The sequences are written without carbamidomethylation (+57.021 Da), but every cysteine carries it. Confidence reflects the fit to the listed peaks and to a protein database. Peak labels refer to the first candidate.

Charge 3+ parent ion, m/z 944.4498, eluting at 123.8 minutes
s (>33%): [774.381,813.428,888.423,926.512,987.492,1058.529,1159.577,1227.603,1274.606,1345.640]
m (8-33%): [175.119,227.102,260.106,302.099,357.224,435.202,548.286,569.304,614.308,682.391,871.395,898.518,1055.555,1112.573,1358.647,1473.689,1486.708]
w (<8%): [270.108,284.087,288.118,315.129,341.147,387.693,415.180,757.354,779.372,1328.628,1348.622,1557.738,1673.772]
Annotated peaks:
m/z 175.119: y1
m/z 435.202: y3
m/z 548.286: y4
m/z 774.381: y6
m/z 387.693: y6²⁺
m/z 888.423: y7
m/z 987.492: y8
m/z 1058.529: y9
m/z 1159.577: y10
m/z 1274.606: y11
m/z 1345.640: y12
m/z 1473.689: y13
m/z 357.224: b3
m/z 569.304: b5
m/z 682.391: b6
m/z 813.428: b7
m/z 926.512: b8
m/z 1055.555: b9
m/z 1112.573: b10
m/z 1227.603: b11
m/z 614.308: b11²⁺
m/z 1358.647: b12
m/z 1486.708: b13
m/z 1557.738: b14
m/z 779.372: b14²⁺
m/z 757.354: y6-NH3
m/z 871.395: y7-NH3
m/z 898.518: a8
m/z 227.102: internal PE
m/z 260.106: internal MQ
m/z 270.108: internal ADT-H2O
m/z 284.087: internal EGD-H2O
m/z 288.118: internal ADT
m/z 302.099: internal EGD
m/z 315.129: internal QAD
m/z 341.147: internal NPE
m/z 415.180: internal IEGD
Sequences that fit:
  SLRPDLMIEGDMQADTAVNPEIMER, 99%
Modified residues: none; Monoisotopic mass: 2830.3300 Da; Matched intensity: 98%; Measured neutral mass: 2830.328 Da; Order taken from the database: S1-R3, P4-D5, P20-E21, M23-E24

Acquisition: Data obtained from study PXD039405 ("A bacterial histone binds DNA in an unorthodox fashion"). Experimental condition: organism: Bdellovibrio bacteriovorus; material: cells; extract: whole cell extract; method: Q Exactive, HCD, 120 min gradient. The peptides come from proteins digested with trypsin. Note that fragmentation was by HCD.